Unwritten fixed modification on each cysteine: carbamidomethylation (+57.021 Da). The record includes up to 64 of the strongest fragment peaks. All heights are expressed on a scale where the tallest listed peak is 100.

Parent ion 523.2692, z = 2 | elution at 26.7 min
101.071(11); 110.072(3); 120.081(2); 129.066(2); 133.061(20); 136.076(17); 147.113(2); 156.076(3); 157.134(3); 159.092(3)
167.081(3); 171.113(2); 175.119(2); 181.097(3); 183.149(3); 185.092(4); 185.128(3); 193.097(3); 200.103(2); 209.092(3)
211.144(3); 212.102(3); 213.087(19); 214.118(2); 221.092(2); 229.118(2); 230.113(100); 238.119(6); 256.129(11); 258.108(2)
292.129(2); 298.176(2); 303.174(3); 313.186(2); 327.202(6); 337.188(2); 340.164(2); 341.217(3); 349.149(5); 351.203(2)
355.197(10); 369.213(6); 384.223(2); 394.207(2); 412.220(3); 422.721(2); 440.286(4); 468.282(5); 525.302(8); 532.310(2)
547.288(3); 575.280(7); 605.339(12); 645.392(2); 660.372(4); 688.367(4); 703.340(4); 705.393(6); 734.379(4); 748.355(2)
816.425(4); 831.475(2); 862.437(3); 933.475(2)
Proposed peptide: IPSAVGYQPN - almost certain
Chemical formula: C47H72N12O15 | Theoretical neutral mass: 1044.5240 Da | Precursor error: -0.2 ppm | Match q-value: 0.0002 | Observed mass: 1044.524 Da | Cleavage: one end was not made by the enzyme
Peak annotations: 101.071 immonium Q | 133.061 y1 | 136.076 immonium Y | 167.081 int. PS-H2O | 171.113 int. AV | 183.149 a2 | 185.092 int. PS | 193.097 int. GY-CO | 211.144 b2 | 212.102 y2-H2O | 213.087 y2-NH3 | 221.092 int. GY | 230.113 y2 | 238.119 int. PSA-H2O | 256.129 int. PSA | 292.129 int. YQ | 298.176 b3 | 340.164 y3-H2O | 341.217 a4 | 349.149 int. GYQ | 351.203 b4-H2O | 355.197 int. PSAV | 369.213 b4 | 412.220 int. PSAVG | 440.286 a5 | 468.282 b5 | 525.302 b6 | 575.280 int. PSAVGY | 660.372 a7 | 688.367 b7 | 816.425 b8

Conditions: Enzymatic digestion was performed using trypsin. Fragmentation: HCD; instrument: Q Exactive HF.